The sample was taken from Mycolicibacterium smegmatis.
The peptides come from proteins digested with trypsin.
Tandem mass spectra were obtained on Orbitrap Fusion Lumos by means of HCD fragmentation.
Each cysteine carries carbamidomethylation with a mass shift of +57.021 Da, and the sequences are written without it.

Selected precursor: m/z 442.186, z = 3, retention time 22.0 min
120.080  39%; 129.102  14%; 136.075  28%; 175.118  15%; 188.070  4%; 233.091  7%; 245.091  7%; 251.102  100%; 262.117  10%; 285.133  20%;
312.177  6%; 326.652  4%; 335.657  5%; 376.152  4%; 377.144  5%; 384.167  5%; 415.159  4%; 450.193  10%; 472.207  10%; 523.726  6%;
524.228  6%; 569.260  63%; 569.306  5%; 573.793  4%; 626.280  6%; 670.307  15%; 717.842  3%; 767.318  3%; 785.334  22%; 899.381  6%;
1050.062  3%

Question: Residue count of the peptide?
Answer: Residues: 10.

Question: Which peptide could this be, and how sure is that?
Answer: DYFNDTPCHR
Assignment confidence: 99%

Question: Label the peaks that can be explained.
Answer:
- 251.10: a2+
- 569.26: y4+
- 120.08: immonium F
- 136.08: immonium Y
- 785.33: y6+
- 285.13: y4++
- 175.12: y1+
- 670.31: y5+
- 262.12: internal FN
- 450.19: y7++
- 472.21: y3+
- 524.23: y8++ isotope
- 899.38: y7+
- 523.73: y8++
- 312.18: y2+
- 335.66: y5++
- 377.14: internal FND
- 384.17: y6-H2O++
- 326.65: y5-H2O++
- 767.32: y6-H2O+

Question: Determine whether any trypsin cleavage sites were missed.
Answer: None.

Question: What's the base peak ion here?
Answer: The ion at m/z 251.102 is a2+, corresponding to the first 2 residues (DY), charge 1+, minus CO.